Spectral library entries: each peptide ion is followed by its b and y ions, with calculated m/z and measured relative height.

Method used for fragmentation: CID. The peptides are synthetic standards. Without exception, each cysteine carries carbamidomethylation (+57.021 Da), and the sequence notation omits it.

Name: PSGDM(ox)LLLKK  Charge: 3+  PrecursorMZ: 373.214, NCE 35
mass 147.113 i 7 annotation y1+
mass 185.092 i 5 annotation b2+
mass 242.114 i 12 annotation b3+
mass 251.192 i 7 annotation y4++
mass 275.208 i 5 annotation y2+
mass 307.734 i 4 annotation y5++
mass 357.140 i 18 annotation b4+
mass 381.251 i 15 annotation y6++
mass 388.292 i 37 annotation y3+
mass 438.765 i 2 annotation y7++
mass 467.276 i 37 annotation y8++
mass 486.265 i 4 annotation b9++
mass 501.376 i 32 annotation y4+
mass 504.176 i 22 annotation b5+
mass 510.792 i 100 annotation y9++
mass 614.460 i 6 annotation y5+
mass 617.260 i 27 annotation b6+
mass 730.344 i 2 annotation b7+
mass 843.428 i 2 annotation b8+

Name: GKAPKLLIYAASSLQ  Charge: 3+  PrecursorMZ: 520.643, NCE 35
mass 260.160 i 1 annotation y2+
mass 411.284 i 2 annotation b8++
mass 563.853 i 2 annotation b11++
mass 607.369 i 2 annotation b12++
mass 650.885 i 6 annotation b13++
mass 707.427 i 100 annotation b14++

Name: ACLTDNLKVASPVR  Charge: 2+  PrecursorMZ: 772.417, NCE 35
mass 232.075 i 12 annotation b2+
mass 345.159 i 17 annotation b3+
mass 371.240 i 31 annotation y3+
mass 435.282 i 2 annotation y8++
mass 446.207 i 5 annotation b4+
mass 458.272 i 43 annotation y4+
mass 492.303 i 12 annotation y9++
mass 508.266 i 5 annotation b9++
mass 529.309 i 93 annotation y5+
mass 543.784 i 19 annotation b10++
mass 549.817 i 7 annotation y10++
mass 561.234 i 7 annotation b5+
mass 587.300 i 2 annotation b11++
mass 600.341 i 26 annotation y11++
mass 628.378 i 90 annotation y6+
mass 635.827 i 21 annotation b12++
mass 656.883 i 45 annotation y12++
mass 675.277 i 7 annotation b6+
mass 685.361 i 7 annotation b13++
mass 736.898 i 81 annotation y13++
mass 756.473 i 100 annotation y7+
mass 788.361 i 31 annotation b7+
mass 869.557 i 24 annotation y8+
mass 916.456 i 14 annotation b8+
mass 983.600 i 67 annotation y9+
mass 1015.524 i 45 annotation b9+
mass 1086.561 i 17 annotation b10+
mass 1098.627 i 33 annotation y10+
mass 1173.593 i 12 annotation b11+
mass 1199.674 i 26 annotation y11+
mass 1312.758 i 26 annotation y12+
mass 1369.714 i 19 annotation b13+